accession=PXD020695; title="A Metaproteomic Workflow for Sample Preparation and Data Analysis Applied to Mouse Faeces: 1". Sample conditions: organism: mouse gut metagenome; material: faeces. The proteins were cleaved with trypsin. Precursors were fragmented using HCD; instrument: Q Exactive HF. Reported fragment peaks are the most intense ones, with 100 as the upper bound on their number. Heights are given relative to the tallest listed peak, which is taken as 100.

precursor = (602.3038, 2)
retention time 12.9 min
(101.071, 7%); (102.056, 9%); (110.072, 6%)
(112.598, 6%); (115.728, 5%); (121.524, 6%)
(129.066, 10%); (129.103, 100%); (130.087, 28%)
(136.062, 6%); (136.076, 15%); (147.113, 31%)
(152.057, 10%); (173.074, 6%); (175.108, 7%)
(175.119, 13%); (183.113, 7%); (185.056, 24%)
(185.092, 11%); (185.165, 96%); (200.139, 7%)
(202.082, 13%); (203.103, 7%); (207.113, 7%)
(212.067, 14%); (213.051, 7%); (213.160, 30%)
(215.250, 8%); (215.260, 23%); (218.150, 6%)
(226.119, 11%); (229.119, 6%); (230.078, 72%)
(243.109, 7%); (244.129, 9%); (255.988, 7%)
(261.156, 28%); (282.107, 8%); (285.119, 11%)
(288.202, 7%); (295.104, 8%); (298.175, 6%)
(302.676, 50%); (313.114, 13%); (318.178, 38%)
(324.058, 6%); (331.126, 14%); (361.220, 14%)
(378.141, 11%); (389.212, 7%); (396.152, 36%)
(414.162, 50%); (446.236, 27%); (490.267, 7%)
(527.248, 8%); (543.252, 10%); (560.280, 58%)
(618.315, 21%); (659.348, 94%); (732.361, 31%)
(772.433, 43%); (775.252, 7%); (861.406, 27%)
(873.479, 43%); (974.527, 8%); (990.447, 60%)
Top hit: DNTTIVNGAGNK (0.99)
Mods: none
Calculated monoisotopic mass: 1202.5891 Da
Cleavages seen: 10 of 11
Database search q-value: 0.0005
Residues whose order the peaks leave open: D1-N2
Peak identities:
y1 +K: 147.113
y2 +N: 261.156
y3 +G: 318.178
y4 +A: 389.212
y5 +G: 446.236
y6 +N: 560.280
y7 +V: 659.348
y8 +I: 772.433
y9 +T: 873.479
y10 +T: 974.527
b2 +DN: 230.078
b3 +T: 331.126
y1-H2O: 129.103
y1-NH3: 130.087
y2-NH3: 244.129
y6-NH3: 543.252
b2-H2O: 212.067
b2-NH3: 213.051
b3-H2O: 313.114
b4-H2O: 414.162
b5-H2O: 527.248
a2: 202.082
internal GA-CO: 101.071
internal GA: 129.066
internal TT-CO: 175.108
internal TT-H2O: 185.092
internal IV-CO: 185.165
internal TT: 203.103
internal IV: 213.160
internal NGA: 243.109